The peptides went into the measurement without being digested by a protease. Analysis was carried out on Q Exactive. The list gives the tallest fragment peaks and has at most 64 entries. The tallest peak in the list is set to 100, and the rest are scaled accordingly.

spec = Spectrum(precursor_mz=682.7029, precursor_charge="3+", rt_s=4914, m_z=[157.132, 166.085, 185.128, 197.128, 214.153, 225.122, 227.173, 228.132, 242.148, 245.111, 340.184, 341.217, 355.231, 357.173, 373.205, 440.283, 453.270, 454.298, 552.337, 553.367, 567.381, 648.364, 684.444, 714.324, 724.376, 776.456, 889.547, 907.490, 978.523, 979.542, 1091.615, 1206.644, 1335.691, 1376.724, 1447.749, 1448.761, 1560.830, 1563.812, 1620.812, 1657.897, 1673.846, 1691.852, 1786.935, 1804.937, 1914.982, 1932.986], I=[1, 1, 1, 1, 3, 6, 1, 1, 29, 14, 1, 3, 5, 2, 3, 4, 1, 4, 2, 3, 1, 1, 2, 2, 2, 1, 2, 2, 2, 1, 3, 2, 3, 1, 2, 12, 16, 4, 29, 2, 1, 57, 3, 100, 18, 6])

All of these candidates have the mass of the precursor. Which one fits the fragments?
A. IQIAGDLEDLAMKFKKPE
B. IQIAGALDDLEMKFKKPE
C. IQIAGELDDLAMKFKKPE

A, sequence IQIAGDLEDLAMKFKKPE. Per candidate, the matched b and y ions number 16 for A, 12 for B and 14 for C.

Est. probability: 99%
Marked peaks:
- y2, 245.111
- y3, 373.205
- y5, 648.364
- y6, 776.456
- y7, 907.490
- y8, 978.523
- y9, 1091.615
- y10, 1206.644
- y11, 1335.691
- y12, 1448.761
- y13, 1563.812
- y14, 1620.812
- y15, 1691.852
- y16, 1804.937
- y17, 1932.986
- b2, 242.148
- b3, 355.231
- y15-H2O, 1673.846
- y16-H2O, 1786.935
- y17-H2O, 1914.982
- b2-NH3, 225.122
- a2, 214.153
- int. IA-CO, 157.132
- int. IA, 185.128
- int. IAGD, 357.173